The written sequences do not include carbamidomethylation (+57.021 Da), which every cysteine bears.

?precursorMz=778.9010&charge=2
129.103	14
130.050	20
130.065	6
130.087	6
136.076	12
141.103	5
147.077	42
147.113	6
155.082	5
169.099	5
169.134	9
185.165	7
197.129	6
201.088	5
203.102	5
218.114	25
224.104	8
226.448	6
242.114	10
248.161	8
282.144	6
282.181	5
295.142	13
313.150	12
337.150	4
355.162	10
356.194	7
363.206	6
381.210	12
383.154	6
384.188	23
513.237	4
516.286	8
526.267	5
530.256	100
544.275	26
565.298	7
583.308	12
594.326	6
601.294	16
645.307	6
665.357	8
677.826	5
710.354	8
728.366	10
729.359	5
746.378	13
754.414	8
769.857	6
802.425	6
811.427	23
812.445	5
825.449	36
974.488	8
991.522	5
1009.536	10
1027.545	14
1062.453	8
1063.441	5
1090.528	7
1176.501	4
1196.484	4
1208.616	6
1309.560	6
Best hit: TTPPSVYPLAPGSAAQ
P(correct): 90%
Modifications: none; Molecular formula: C70H109N17O23; Error: -0.5 ppm; Bond coverage: 7 of 15; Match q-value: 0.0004; Neutral mass: 1555.787 Da; Order not shown by the fragments: P3-V6, P8-L9, P11-A14
Peak annotations:
| m/z | ion |
|---|---|
| 130.050 | y1-NH3 |
| 136.076 | imm. Y |
| 141.103 | int. AP-CO |
| 147.077 | y1 |
| 155.082 | int. PG |
| 169.099 | int. AP |
| 201.088 | y2-NH3 |
| 203.102 | b2 |
| 218.114 | y2 |
| 224.104 | int. PGS-H2O |
| 242.114 | int. PGS |
| 282.144 | b3-H2O |
| 282.181 | int. PLA |
| 313.150 | int. APGS |
| 381.210 | int. PPSV |
| 384.188 | int. PGSAA |
| 530.256 | y6 |
| 544.275 | int. PPSVY |
| 565.298 | b6-H2O |
| 583.308 | b6 |
| 601.294 | y7 |
| 728.366 | b7-H2O |
| 746.378 | b7 |
| 811.427 | y9 |
| 974.488 | y10 |
| 1009.536 | b10-H2O |
| 1027.545 | b10 |

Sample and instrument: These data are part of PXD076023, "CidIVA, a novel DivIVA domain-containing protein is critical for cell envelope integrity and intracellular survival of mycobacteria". Sample conditions: organism: Mycobacterium smegmatis; material: cell lysate immunoprecipitate; treatment: anti-FLAG pull-down; time: 12 h growth. The proteins had been digested by trypsin. Instrument: orbitrap, HCD.